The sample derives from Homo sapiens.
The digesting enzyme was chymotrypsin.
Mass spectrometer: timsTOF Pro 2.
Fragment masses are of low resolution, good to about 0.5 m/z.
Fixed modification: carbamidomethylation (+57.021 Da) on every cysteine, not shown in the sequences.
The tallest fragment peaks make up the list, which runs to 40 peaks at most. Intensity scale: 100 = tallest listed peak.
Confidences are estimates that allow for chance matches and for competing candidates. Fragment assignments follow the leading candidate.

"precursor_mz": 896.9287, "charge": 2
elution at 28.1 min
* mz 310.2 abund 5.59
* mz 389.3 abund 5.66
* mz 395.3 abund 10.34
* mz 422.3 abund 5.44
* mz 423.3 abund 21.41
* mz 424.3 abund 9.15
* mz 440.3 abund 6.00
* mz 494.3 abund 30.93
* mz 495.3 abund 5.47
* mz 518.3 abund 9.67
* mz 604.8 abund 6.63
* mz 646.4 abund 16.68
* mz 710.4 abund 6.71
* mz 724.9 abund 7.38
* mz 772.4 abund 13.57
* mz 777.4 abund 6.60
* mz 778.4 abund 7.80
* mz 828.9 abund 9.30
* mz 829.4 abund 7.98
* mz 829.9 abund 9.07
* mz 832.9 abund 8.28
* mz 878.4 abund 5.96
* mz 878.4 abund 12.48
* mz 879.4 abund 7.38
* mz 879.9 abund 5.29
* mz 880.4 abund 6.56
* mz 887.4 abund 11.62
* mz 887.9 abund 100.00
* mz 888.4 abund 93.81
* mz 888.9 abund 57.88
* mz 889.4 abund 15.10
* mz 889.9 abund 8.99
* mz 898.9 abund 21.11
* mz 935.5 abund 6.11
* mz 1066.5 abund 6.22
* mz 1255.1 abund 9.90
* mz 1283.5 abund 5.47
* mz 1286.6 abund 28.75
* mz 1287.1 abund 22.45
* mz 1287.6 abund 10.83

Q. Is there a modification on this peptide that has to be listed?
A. The answer is no.

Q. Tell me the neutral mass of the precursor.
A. The calculation (m/z − 1.00728) × 2 returns 1791.843 Da.

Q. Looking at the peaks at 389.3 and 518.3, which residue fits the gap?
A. With a residue mass of 129.0, glutamate (E) matches the gap of 129.0.

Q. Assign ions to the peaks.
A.
389.3 y3 +RIT
518.3 y4 +E
646.4 y5 +Q
777.4 y6 +M
878.4 y7 +T
935.5 y8 +G
1066.5 y9 +M
832.9 y15²⁺
440.3 b4
724.9 y13-H2O²⁺
310.2 b3-NH3
422.3 b4-H2O
423.3 b4-NH3
494.3 b5-NH3
710.4 b7-NH3
887.9 precursor-H2O²⁺
495.3 b5-NH3 iso1
879.4 y7 iso1

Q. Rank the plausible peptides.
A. QPTLATDMGTMQERIT - very high

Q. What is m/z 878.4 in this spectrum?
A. It is y7 at m/z 878.4: the last 7 residues (TMQERIT), charge 1+.

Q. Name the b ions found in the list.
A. b4.

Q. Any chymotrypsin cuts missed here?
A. 1 altogether: after L4.

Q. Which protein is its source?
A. ATP synthase F(1) complex subunit beta, mitochondrial (ATP5F1B, P06576), residues 332 to 347.